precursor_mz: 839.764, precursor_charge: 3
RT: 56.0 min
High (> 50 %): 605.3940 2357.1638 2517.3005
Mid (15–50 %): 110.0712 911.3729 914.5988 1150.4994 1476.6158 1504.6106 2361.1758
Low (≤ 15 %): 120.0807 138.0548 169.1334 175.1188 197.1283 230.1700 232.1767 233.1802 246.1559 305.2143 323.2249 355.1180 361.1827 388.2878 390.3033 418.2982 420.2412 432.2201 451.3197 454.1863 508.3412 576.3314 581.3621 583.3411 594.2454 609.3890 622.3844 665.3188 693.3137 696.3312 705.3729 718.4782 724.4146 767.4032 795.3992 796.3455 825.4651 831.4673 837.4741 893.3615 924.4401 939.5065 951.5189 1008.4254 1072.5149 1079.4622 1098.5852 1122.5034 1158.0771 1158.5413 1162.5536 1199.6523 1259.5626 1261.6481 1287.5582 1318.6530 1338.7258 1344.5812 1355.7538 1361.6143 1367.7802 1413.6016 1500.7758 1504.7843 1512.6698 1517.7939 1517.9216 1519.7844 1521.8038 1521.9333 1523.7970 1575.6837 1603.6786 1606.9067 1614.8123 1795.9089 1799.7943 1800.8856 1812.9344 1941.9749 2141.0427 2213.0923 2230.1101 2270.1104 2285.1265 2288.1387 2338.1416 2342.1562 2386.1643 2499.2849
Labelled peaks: 451.3197 -> y1 +K[+304.2071], 508.3412 -> y2 +G, 605.3940 -> y3 +P, 718.4782 -> y4 +L, 914.5988 -> y6 +PV, 1367.7802 -> y10, 1606.9067 -> y13 +PAA, 420.2412 -> b1 +[+304.2071]-D, 796.3455 -> b4 +C[+57.0215]TD, 911.3729 -> b5 +D, 1008.4254 -> b6 +P, 1079.4622 -> b7 +A, 1150.4994 -> b8 +A, 1287.5582 -> b9 +H, 1344.5812 -> b10 +G, 1504.6106 -> b11 +C[+57.0215], 1603.6786 -> b12 +V, 1799.7943 -> b14 +PV, 893.3615 -> b5-H2O, 1122.5034 -> a8, 1259.5626 -> a9, 1476.6158 -> a11, 1575.6837 -> a12, 355.1180 -> internal HGC[+57.0215], 454.1863 -> internal HGC[+57.0215]V, 594.2454 -> internal PAAHGC[+57.0215], 110.0712 -> imm. H, 305.2143 -> tag ion
Proposed peptide: [+304.2071]-DC[+57.0215]TDDPAAHGC[+57.0215]VPVLPGK[+304.2071] (99%)
Share of listed intensity explained: 38%
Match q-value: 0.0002
Source protein: Transforming, acidic coiled-coil containing protein 1 (Tacc1, A0ABK0LGK2)
Location: 180-197
Precursor neutral mass: 2516.270 Da
Residues the ladder does not order: C2-D4, P13-V14

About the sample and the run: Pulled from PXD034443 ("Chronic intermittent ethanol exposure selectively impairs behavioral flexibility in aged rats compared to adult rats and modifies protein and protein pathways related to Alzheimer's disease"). The material is from Rattus norvegicus. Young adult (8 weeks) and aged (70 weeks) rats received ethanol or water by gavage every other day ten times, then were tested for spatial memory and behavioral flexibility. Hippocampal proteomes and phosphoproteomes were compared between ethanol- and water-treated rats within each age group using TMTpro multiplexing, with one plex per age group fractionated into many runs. Experimental condition: material: hippocampus; time: aged (70 weeks old at start); tmt mix: ethanol gavage and water gavage rats; fraction: 20. Protein cleavage by trypsin. Instrument | Q Exactive HF.